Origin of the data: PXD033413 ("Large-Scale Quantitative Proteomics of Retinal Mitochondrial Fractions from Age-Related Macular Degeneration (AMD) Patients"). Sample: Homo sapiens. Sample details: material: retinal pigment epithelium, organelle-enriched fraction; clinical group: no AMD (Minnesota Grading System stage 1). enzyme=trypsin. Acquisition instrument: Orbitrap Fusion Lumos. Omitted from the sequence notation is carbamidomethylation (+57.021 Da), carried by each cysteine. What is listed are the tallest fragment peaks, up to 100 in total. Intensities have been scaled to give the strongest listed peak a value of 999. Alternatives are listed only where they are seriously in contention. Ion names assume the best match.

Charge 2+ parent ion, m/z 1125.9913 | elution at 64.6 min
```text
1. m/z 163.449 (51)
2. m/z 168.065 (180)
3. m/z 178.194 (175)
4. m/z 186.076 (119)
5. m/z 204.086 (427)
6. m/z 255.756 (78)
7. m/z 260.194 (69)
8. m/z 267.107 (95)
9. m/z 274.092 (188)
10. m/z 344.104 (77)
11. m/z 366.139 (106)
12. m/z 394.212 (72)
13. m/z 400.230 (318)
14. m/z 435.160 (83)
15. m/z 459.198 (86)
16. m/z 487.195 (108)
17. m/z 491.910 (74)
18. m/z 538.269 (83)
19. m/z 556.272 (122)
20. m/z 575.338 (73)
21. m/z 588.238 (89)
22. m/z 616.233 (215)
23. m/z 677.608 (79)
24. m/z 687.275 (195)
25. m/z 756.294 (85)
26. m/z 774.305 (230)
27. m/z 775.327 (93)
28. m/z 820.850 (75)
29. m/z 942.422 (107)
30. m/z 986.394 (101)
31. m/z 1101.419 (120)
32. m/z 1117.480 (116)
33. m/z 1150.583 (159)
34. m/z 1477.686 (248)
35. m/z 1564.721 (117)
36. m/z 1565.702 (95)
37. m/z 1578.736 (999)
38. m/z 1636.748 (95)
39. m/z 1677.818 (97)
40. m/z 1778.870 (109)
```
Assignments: 260.194: y2 +IK; 575.338: y5 +SDI; 1150.583: y10; 1477.686: y13 +PDN(+0.98); 1564.721: y14 +S; 487.195: b4; 616.233: b5 +E; 687.275: b6 +A; 774.305: b7 +S; 986.394: b9 +PD; 1101.419: b10 +N(+0.98); 942.422: y17-H2O^2; 756.294: b7-H2O; 459.198: a4; 1117.480: p-NH3^2
ID: YGEHEASPDN(+0.98)GQNEFSDIIK (confidence 90%)
Calculated mass: 2249.9713 Da
Precursor error: -1.4 ppm
Matched intensity: 34%
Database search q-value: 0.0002
Protein's organism: Homo sapiens
Measured neutral mass: 2249.968 Da
Order not fixed by the main ion series: Y1-H4, P8-D9, G11-F15, S16-I18, I19-K20